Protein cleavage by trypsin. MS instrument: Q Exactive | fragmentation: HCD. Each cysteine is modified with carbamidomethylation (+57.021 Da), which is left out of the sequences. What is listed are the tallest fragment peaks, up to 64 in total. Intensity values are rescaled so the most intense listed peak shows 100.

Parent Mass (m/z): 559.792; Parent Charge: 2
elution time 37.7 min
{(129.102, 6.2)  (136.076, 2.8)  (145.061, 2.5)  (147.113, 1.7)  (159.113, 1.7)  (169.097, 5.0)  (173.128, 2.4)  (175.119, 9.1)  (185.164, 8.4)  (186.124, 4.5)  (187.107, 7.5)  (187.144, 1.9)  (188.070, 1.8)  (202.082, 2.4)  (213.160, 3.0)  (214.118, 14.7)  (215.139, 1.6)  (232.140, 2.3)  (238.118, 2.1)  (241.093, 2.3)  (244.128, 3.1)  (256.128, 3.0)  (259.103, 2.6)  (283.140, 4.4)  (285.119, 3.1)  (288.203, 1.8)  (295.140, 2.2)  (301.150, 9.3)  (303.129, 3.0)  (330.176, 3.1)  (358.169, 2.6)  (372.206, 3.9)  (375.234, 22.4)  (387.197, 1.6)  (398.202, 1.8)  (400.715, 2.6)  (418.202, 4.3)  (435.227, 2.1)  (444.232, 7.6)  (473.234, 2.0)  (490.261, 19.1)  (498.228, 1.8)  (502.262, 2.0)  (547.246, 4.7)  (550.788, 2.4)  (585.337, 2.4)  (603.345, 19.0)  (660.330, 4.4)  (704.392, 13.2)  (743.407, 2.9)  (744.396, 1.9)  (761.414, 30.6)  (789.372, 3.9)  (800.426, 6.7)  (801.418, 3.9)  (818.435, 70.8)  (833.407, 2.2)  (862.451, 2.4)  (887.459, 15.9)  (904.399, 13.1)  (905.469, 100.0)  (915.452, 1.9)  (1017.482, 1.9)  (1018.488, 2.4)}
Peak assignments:
175.119	y1 +R
288.203	y2 +L
375.234	y3 +S
490.261	y4 +D
603.345	y5 +I
704.392	y6 +T
761.414	y7 +G
818.435	y8 +G
905.469	y9 +S
214.118	b3 +GGV
301.150	b4 +S
358.169	b5 +G
473.234	y4-NH3
585.337	y5-H2O
743.407	y7-H2O
372.206	y7-H2O(2+)
800.426	y8-H2O
400.715	y8-H2O(2+)
887.459	y9-H2O
444.232	y9-H2O(2+)
283.140	b4-H2O
498.228	b7-H2O
186.124	a3
330.176	a5
550.788	prec-H2O(2+)
145.061	int(SG)
159.113	int(VS-CO)
169.097	int(VS-H2O)
187.107	int(VS)
187.144	int(TI-CO)
202.082	int(SGG)
215.139	int(TI)
244.128	int(GVS)
303.129	int(SGGT)
Possible peptides:
  GGVSGGTIDSLR	confident, 99%
Modifications: none; Chemical formula: C45H79N15O18; Calculated monoisotopic mass: 1117.5728 Da; Explained intensity: 80%; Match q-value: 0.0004